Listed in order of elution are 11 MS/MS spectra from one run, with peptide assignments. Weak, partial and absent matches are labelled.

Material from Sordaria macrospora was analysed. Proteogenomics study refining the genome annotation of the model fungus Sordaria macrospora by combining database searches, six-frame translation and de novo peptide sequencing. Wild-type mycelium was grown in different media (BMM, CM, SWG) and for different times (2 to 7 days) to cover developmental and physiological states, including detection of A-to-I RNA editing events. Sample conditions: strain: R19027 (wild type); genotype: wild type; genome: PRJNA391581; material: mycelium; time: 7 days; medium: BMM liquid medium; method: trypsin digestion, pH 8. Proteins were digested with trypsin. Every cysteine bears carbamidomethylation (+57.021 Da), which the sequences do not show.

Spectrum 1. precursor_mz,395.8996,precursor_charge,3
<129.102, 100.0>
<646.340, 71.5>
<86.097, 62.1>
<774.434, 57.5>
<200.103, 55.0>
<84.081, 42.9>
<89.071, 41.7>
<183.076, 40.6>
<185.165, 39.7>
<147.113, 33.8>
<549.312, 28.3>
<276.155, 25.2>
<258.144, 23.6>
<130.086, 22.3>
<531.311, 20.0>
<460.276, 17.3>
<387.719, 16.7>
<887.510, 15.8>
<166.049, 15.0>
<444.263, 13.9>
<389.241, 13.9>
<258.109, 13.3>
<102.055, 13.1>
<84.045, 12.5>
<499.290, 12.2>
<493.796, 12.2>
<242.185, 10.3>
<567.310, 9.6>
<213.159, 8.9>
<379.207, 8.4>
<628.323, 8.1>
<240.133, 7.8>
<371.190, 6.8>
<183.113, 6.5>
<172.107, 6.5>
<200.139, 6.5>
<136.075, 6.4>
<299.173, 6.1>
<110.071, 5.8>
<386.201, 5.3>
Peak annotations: 147.11 is y_1 +K | 276.16 is y_2 +E | 389.24 is y_3 +I | 460.28 is y_4 +A | 531.31 is y_5 +A | 646.34 is y_6 +D | 774.43 is y_7 +K | 387.72 is y_7^2 | 887.51 is y_8 +L | 444.26 is y_8^2 | 493.80 is y_9^2 +V | 200.10 is b_2 +AQ | 299.17 is b_3 +V | 129.10 is y_1-18 | 130.09 is y_1-17 | 258.14 is y_2-18 | 628.32 is y_6-18 | 379.21 is y_7-17^2 | 549.31 is y_10-17^2 | 183.08 is b_2-17 | 172.11 is a_2 | 185.17 is internal VL-28 | 213.16 is internal VL | 242.19 is internal LK | 258.11 is internal DAA | 371.19 is internal DAAI | 386.20 is internal KDAA | 84.05 is E-18 immonium | 84.08 is K-17 immonium | 86.10 is L/I immonium | 102.06 is E immonium
Best match: AQVLKDAAIEK
Reliability: very high
Elemental formula: C52H92N14O17
Precursor error: +0.4 ppm
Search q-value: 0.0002
Specificity: one end was not made by the enzyme
Order not shown by the fragments: A1-Q2

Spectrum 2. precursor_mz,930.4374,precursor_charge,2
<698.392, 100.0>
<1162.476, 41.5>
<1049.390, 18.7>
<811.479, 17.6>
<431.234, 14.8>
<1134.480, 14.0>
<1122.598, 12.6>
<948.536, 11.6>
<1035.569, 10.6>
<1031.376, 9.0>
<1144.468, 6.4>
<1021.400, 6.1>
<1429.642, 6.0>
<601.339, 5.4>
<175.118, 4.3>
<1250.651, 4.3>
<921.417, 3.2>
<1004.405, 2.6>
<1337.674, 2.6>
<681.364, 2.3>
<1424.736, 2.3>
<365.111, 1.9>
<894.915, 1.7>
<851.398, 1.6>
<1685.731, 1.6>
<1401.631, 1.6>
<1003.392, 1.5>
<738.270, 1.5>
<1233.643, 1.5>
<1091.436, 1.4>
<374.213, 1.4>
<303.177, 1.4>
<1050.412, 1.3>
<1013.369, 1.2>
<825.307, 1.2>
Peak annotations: 175.12 is y_1 +R | 303.18 is y_2 +Q | 374.21 is y_3 +A | 431.23 is y_4 +G | 601.34 is y_6 +GI | 698.39 is y_7 +P | 811.48 is y_8 +L | 948.54 is y_9 +H | 1035.57 is y_10 +S | 1122.60 is y_11 +S | 1250.65 is y_12 +Q | 1337.67 is y_13 +S | 1424.74 is y_14 +S | 851.40 is y_17^2 +GGM(diox) | 894.92 is y_18^2 +S | 738.27 is b_8 | 825.31 is b_9 +S | 1049.39 is b_11 +SH | 1162.48 is b_12 +L | 1429.64 is b_15 +PGI | 1685.73 is b_18 +GAQ | 681.36 is y_7-17 | 1233.64 is y_12-17 | 1031.38 is b_11-18 | 1144.47 is b_12-18 | 1021.40 is a_11 | 1134.48 is a_12 | 1401.63 is a_15 | 365.11 is internal SGGM(diox)
Best match: ASGGM(diox)SSQSSHLPGIGAQR
Reliability: high
Elemental formula: C73H122N26O29S
Precursor error: +0.6 ppm
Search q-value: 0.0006
Order not shown by the fragments: G3-M5, G14-I15

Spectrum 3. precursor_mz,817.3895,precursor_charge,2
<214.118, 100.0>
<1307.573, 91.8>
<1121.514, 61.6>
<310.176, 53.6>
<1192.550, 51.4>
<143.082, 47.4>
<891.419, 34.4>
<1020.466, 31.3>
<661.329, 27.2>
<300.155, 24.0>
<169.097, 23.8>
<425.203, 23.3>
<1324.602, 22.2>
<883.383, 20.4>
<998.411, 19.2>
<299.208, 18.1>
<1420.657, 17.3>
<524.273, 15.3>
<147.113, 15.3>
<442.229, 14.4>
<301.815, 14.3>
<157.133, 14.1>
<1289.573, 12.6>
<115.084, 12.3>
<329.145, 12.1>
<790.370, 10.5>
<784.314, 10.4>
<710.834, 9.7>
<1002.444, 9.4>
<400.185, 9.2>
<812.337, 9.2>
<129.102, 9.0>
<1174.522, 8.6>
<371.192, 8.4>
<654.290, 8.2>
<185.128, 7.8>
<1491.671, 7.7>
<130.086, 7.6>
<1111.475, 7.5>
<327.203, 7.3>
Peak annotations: 147.11 is y_1 +K | 310.18 is y_2 +Y | 425.20 is y_3 +D | 524.27 is y_4 +V | 661.33 is y_5 +H | 790.37 is y_6 +E | 891.42 is y_7 +T | 1020.47 is y_8 +E | 1121.51 is y_9 +T | 1192.55 is y_10 +A | 1307.57 is y_11 +D | 654.29 is y_11^2 | 1420.66 is y_12 +L | 710.83 is y_12^2 | 143.08 is b_2 +AA | 214.12 is b_3 +A | 327.20 is b_4 +L | 442.23 is b_5 +D | 1324.60 is b_13 | 129.10 is y_1-18 | 130.09 is y_1-17 | 1002.44 is y_8-18 | 1289.57 is y_11-18 | 299.21 is a_4 | 157.13 is internal AL-28 | 185.13 is internal AL | 300.16 is internal ALD | 371.19 is internal AALD
Best match: AAALDATETEHVDYK
Reliability: very high
Elemental formula: C70H108N18O27
Precursor error: +0.8 ppm
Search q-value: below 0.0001
Specificity: one end was not made by the enzyme
Order not shown by the fragments: none

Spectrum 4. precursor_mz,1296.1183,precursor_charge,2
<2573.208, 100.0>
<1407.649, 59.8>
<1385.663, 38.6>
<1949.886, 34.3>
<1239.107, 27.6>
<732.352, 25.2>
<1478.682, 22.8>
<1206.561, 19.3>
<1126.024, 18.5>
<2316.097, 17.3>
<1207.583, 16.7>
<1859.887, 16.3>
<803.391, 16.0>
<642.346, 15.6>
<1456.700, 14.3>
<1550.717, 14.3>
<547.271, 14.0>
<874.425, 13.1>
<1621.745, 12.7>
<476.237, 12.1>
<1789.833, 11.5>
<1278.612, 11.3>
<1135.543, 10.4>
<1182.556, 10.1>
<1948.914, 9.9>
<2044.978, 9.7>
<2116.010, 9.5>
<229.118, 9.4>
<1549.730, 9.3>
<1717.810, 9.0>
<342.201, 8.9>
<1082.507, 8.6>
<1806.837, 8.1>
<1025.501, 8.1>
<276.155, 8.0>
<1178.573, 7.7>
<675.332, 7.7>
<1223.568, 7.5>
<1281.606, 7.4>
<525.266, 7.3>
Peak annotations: no assignments
Best match: no confident match

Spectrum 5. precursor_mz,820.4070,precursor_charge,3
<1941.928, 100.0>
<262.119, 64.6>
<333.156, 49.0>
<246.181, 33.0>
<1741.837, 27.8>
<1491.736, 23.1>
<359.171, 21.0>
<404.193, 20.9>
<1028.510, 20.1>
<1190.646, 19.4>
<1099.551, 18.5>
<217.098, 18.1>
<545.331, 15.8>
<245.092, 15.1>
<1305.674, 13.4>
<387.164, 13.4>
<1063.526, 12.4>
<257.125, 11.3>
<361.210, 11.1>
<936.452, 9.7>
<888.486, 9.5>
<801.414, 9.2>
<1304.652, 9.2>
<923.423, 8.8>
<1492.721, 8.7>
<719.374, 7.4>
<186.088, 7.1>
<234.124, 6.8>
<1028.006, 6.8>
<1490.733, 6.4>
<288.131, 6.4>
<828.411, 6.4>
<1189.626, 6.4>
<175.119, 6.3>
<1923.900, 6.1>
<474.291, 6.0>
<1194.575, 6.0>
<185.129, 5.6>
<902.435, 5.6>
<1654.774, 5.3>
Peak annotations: 246.18 is y_2 +VK | 361.21 is y_3 +D | 474.29 is y_4 +L | 545.33 is y_5 +A | 1190.65 is y_11 | 1305.67 is y_12 +D | 1491.74 is y_13 +W | 1654.77 is y_14 +Y | 1741.84 is y_15 +S | 1941.93 is y_17 +AE | 1028.01 is y_18^2 +I | 1063.53 is y_19^2 +A | 262.12 is b_2 +FN | 333.16 is b_3 +A | 404.19 is b_4 +A | 1923.90 is y_17-18 | 245.09 is b_2-17 | 387.16 is b_4-17 | 234.12 is a_2 | 185.13 is internal AI | 186.09 is internal NA | 257.13 is internal NAA | 1028.51 is y_18^2 13C
Best match: FNAAIAESYWDSSKN(deam)EVALDVK picked at isotope +1
Reliability: moderate
Close rivals: FNAAIAESYWDSSKNEVALDVK picked at isotope +2 [very low]

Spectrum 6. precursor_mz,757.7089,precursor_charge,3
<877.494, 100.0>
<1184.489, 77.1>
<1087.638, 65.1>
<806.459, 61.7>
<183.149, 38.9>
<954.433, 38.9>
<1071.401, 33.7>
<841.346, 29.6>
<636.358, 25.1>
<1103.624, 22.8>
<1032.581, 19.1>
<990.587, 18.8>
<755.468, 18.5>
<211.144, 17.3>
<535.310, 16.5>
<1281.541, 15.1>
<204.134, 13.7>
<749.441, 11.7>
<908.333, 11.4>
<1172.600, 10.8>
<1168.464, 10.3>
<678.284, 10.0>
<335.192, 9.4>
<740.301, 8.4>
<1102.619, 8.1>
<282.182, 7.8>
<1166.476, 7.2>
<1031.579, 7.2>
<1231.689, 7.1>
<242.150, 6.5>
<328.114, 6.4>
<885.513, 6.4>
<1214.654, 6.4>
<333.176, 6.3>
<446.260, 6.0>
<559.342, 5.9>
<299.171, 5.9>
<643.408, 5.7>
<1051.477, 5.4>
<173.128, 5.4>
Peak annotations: 335.19 is y_3 +TSK | 535.31 is y_5 +SL | 636.36 is y_6 +T | 749.44 is y_7 +L | 806.46 is y_8 +G | 877.49 is y_9 +A | 990.59 is y_10 +I | 1087.64 is y_11 +P | 328.11 is b_3 +N(deam)DP | 908.33 is b_8 | 1071.40 is b_9 +Y | 1184.49 is b_10 +L | 1281.54 is b_11 +P | 1166.48 is b_10-18 | 183.15 is internal LP-28 | 211.14 is internal LP | 242.15 is internal IAG | 282.18 is internal PIA | 678.28 is internal PEANHE
Best match: N(deam)DPEANHEYLPIAGLTSLTSK
Reliability: high
Close rivals: NDPEAN(deam)HEYLPIAGLTSLTSK [very low]
Elemental formula: C99H155N25O36
Precursor error: -0.8 ppm
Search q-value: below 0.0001
Order not shown by the fragments: N1-P3, E4-E8, S17-L18, T19-K21

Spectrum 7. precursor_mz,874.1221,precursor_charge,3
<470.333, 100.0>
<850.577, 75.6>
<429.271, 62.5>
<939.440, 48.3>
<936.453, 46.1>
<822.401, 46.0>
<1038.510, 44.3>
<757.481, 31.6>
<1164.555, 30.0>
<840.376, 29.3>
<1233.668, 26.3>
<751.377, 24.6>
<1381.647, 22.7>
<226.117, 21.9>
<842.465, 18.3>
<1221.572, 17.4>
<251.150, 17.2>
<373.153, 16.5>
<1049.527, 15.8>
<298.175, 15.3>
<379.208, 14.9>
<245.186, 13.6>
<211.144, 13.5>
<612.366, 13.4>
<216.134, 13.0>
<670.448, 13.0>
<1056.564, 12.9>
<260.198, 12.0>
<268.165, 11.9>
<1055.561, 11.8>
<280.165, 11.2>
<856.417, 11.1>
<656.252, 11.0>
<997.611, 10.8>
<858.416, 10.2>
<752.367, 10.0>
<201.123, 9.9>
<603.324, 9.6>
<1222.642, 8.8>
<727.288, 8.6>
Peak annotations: 245.19 is y_2 +LL | 429.27 is y_4 +PS | 670.45 is y_6 +KL | 757.48 is y_7 +S | 251.15 is b_2 +IH | 379.21 is b_3 +Q | 751.38 is b_7 | 822.40 is b_8 +A | 936.45 is b_9 +N | 1049.53 is b_10 +L | 1164.56 is b_11 +D | 1221.57 is b_12 +G | 840.38 is b_16^2 | 280.17 is internal LPS-18 | 298.18 is internal LPS
Best match: IHQSGDLANLDGLDDDALSKLPSLL
Reliability: very high
Elemental formula: C113H186N30O41
Precursor error: +2.0 ppm
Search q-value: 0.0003
Specificity: one end was not made by the enzyme
Order not shown by the fragments: I1-H2, S4-L7, L13-D16, A17-L18, K20-L21, P22-S23

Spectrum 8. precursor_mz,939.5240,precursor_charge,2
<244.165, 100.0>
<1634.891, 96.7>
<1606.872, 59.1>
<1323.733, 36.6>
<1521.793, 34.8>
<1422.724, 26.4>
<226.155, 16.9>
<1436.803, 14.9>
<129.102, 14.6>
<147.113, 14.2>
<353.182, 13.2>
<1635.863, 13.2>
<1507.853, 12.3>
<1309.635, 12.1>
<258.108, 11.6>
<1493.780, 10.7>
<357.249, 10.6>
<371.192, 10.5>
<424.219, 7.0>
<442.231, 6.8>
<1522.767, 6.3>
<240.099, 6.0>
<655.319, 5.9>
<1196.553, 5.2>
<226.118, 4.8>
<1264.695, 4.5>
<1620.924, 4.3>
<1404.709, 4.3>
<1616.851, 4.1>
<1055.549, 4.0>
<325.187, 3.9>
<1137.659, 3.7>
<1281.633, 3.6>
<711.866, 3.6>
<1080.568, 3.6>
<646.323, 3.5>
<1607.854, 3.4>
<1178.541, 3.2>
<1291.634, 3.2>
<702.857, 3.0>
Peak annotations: 147.11 is y_1 +K | 244.17 is y_2 +P | 357.25 is y_3 +I | 1323.73 is y_12 | 1436.80 is y_13 +I | 1507.85 is y_14 +A | 1620.92 is y_15 +L | 258.11 is b_2 +EQ | 371.19 is b_3 +L | 442.23 is b_4 +A | 1196.55 is b_11 | 1309.64 is b_12 +L | 1422.72 is b_13 +L | 1521.79 is b_14 +V | 129.10 is y_1-18 | 226.16 is y_2-18 | 240.10 is b_2-18 | 353.18 is b_3-18 | 424.22 is b_4-18 | 1178.54 is b_11-18 | 1291.63 is b_12-18 | 1404.71 is b_13-18 | 1616.85 is b_15-18
Best match: EQLAIGEFAQSLLVIPK + a sodium ion in place of a proton (+21.982 Da) (site open)
Reliability: high

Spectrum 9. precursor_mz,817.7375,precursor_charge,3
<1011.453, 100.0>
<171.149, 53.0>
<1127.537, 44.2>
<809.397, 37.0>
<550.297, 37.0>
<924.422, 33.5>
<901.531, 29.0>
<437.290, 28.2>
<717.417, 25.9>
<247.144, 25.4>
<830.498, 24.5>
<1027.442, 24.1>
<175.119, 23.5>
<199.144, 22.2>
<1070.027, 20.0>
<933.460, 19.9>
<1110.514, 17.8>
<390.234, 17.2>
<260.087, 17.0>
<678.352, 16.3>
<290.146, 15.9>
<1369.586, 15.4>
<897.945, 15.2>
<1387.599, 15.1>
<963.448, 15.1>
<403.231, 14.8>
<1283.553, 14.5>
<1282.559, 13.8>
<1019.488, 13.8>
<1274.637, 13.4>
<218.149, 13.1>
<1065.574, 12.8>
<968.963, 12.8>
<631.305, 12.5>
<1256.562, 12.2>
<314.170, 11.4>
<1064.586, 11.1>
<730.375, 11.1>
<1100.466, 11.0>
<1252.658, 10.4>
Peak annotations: 218.15 is y_2 +AK | 390.23 is y_4 +TA | 717.42 is y_7 +EVV | 830.50 is y_8 +L | 901.53 is y_9 +A | 1064.59 is y_10 +Y | 1252.66 is y_12 +GM | 199.14 is b_2 +VV | 314.17 is b_3 +D | 1100.47 is b_11 | 1256.56 is b_13 +VG | 1387.60 is b_14 +M | 1369.59 is b_14-18 | 171.15 is a_2
Best match: VVDTTAAGDTFVGMYALEVVTAAK, carrying a sodium ion in place of a proton (+21.982 Da) at an undetermined site
Reliability: low

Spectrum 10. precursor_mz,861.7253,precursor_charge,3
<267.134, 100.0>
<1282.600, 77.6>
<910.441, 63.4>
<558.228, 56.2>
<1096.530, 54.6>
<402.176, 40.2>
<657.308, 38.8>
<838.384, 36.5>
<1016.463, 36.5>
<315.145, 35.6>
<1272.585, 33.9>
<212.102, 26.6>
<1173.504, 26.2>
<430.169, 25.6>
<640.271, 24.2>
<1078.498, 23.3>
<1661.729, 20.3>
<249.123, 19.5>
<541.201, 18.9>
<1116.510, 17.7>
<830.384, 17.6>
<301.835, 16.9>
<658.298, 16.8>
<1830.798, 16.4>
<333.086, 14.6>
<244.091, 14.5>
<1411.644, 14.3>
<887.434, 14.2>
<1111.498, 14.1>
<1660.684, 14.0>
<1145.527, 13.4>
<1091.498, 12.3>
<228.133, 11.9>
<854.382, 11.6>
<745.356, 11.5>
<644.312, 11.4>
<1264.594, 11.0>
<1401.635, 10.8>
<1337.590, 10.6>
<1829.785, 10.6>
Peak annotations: 267.13 is y_2 +TF | 910.44 is y_7 | 1096.53 is y_8 +W | 1282.60 is y_9 +W | 244.09 is b_3 +AGD | 430.17 is b_4 +W | 558.23 is b_5 +Q | 657.31 is b_6 +V | 1173.50 is b_11 | 1829.79 is b_15 | 249.12 is y_2-18 | 1078.50 is y_8-18 | 1264.59 is y_9-18 | 541.20 is b_5-17 | 640.27 is b_6-17 | 402.18 is a_4 | 212.10 is internal PN | 228.13 is internal QV | 315.15 is internal WQ | 333.09 is internal GDC | 1830.80 is b_15 13C
Best match: AGDWQVGDCLAQWWRPNFETF
Reliability: very high
Elemental formula: C119H159N31O33S
Precursor error: +4.0 ppm
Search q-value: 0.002
Specificity: one end was not made by the enzyme
Order not shown by the fragments: A1-D3, G7-A11, P16-E19, T20-F21

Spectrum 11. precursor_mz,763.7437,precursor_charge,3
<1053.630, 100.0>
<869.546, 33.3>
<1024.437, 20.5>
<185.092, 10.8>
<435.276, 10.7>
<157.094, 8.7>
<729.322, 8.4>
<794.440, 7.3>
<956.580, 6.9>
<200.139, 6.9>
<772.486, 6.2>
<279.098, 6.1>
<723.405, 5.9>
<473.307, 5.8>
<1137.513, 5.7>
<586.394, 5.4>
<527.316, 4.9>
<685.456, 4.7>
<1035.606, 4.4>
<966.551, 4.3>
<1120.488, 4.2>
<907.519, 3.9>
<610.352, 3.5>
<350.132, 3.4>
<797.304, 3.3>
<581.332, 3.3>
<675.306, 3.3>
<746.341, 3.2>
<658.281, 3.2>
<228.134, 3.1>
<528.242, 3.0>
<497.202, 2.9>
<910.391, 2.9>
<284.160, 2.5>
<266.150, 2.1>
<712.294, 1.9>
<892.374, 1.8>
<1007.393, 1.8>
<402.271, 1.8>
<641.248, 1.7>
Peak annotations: 402.27 is y_4 | 473.31 is y_5 +A | 586.39 is y_6 +L | 685.46 is y_7 +V | 772.49 is y_8 +S | 869.55 is y_9 +P | 435.28 is y_9^2 | 956.58 is y_10 +S | 1053.63 is y_11 +P | 527.32 is y_11^2 | 228.13 is b_2 +NL | 528.24 is b_5 +NN(deam)A | 675.31 is b_6 +F | 746.34 is b_7 +A | 1024.44 is b_9 +YD | 1137.51 is b_10 +L | 1035.61 is y_11-18 | 658.28 is b_6-17 | 729.32 is b_7-17 | 892.37 is b_8-17 | 1007.39 is b_9-17 | 1120.49 is b_10-17 | 200.14 is a_2 | 185.09 is internal PS | 266.15 is internal VPS-18 | 279.10 is internal YD | 284.16 is internal VPS | 350.13 is internal AYD | 497.20 is internal FAYD | 581.33 is internal PSPSVL
Best match: NLNN(deam)AFAYDLVPSPSVLAAALK
Reliability: low
Close rivals: NLN(deam)NAFAYDLVPSPSVLAAALK [low]